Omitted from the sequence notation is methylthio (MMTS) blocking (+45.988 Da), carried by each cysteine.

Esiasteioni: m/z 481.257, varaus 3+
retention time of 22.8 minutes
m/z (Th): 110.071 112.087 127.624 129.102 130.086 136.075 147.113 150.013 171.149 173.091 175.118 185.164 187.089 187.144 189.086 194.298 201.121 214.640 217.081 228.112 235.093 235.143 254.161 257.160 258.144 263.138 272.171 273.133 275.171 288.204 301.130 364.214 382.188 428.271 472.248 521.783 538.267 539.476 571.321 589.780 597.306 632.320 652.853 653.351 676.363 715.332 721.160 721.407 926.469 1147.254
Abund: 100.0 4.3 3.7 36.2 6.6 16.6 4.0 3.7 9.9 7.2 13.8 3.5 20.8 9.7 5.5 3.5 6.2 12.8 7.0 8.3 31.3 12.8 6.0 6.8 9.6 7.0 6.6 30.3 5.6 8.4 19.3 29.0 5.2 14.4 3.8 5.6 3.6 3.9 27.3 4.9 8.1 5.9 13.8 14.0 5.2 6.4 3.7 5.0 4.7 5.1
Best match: HYVVTDIADRPR
Reliability: 0.99
Molecular formula: C63H100N20O19
Calculated mass: 1440.7474 Da
Intensity explained: 64%
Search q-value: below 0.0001
Protein match: Protein anoxia up-regulated (LOC103513598, A0A1S3D8S7)
Protein positions: 11-22
Taxon: Diaphorina citri
Neutral mass: 1440.749 Da
Stretches of unproven order: T5-D6, I7-D9
Identified fragments: 110.071 (imm H); 112.087 (imm R-NH3); 136.075 (imm Y); 175.118 (y1+); 189.086 (int. TD-CO); 201.121 (int. VT); 214.640 (y3++); 217.081 (int. TD); 235.143 (int. YV-CO); 254.161 (y2-H2O+); 263.138 (int. YV); 272.171 (y2+); 273.133 (a2+); 301.130 (b2+); 364.214 (y6++); 382.188 (b3-H2O+); 428.271 (y3+); 472.248 (y8++); 521.783 (y9++); 571.321 (y10++); 597.306 (y5-NH3+); 652.853 (y11++); 653.351 (y11++ isotope); 715.332 (b6+); 926.469 (y8-NH3+)

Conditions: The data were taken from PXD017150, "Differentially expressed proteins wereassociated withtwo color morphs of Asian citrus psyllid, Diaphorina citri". Sample species: Diaphorina citri. Proteins were proteolysed with trypsin. The data come from Q Exactive.